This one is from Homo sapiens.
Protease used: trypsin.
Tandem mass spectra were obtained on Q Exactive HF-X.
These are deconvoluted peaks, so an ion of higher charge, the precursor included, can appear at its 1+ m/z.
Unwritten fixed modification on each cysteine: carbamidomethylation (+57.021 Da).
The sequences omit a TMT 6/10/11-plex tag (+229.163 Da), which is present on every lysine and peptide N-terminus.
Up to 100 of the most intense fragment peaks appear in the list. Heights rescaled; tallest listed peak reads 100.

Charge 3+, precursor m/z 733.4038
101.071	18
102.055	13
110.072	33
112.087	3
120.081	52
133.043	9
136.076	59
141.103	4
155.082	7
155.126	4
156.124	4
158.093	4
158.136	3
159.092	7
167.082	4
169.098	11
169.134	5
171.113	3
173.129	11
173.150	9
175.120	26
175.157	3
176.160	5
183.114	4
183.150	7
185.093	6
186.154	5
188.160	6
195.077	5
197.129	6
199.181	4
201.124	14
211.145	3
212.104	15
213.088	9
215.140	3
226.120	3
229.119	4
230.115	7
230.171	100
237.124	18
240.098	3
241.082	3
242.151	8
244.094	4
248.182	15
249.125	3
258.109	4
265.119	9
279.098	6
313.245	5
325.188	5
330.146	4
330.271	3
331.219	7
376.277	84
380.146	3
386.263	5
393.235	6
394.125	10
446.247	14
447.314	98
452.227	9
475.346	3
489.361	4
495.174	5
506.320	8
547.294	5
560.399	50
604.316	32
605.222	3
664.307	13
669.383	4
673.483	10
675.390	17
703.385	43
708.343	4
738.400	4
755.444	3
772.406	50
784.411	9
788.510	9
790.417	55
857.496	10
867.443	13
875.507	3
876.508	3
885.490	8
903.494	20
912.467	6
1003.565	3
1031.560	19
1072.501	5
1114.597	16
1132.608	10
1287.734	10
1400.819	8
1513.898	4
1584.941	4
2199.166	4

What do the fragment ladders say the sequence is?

Precursor m/z 733.4038, charge 3+, neutral mass 2197.190 Da.

The y ions, taken from the C-terminus, build up from water plus a proton (19.018):
y1 376.277: +357.259 = K(+229.16)
y2 447.314: +71.037 = A
y3 560.399: +113.085 = L/I
y4 673.483: +113.084 = L/I
y5 788.510: +115.027 = D
How far from the last y ion to MH+? 1409.69 = residues left unassigned

b series from the N-terminal end, starting value H+ (1.007):
b1 331.219: +330.212 = T with the terminal +229.16
b2 446.247: +115.028 = D
b3 547.294: +101.047 = T
b4 604.316: +57.022 = G
b5 703.385: +99.069 = V
b6 790.417: +87.032 = S
b7 903.494: +113.077 = L/I
b8 1031.560: +128.066 = Q
b9 1132.608: +101.048 = T

b 1132.608 plus y 788.510 differs from the neutral mass plus two protons by 278.09 = possibly D + Y, or M + M(+15.99) (order not shown)

From these steps alone: TDTGVSLQT<278.09>DLLAK. I and L are not distinguished.

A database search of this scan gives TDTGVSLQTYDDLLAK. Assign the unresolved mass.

278.09 Da is YD, whose residues add up to 278.090.
The peptide's calculated mass is 2197.188 Da.

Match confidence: 0.99
Labelled peaks:
* 101.07 = Imm-Q
* 136.08 = Imm-Y
* 173.13 = internal-SL-CO
* 183.11 = internal-SL-H2O
* 201.12 = internal-SL
* 212.10 = internal-QT-H2O
* 229.12 = internal-DL
* 230.12 = internal-QT
* 230.17 = tag ion
* 237.12 = internal-TY-CO
* 242.15 = internal-LQ
* 265.12 = internal-TY
* 279.10 = internal-YD
* 331.22 = b1
* 376.28 = y1
* 380.15 = internal-TYD
* 394.13 = internal-YDD
* 446.25 = b2
* 447.31 = y2
* 495.17 = internal-TYDD
* 547.29 = b3
* 560.40 = y3
* 604.32 = b4
* 673.48 = y4
* 675.39 = a5
* 703.39 = b5
* 772.41 = b6-H2O
* 788.51 = y5
* 790.42 = b6
* 875.51 = a7
* 876.51 = a7 M+1
* 885.49 = b7-H2O
* 903.49 = b7
* 1003.57 = a8
* 1031.56 = b8
* 1114.60 = b9-H2O
* 1132.61 = b9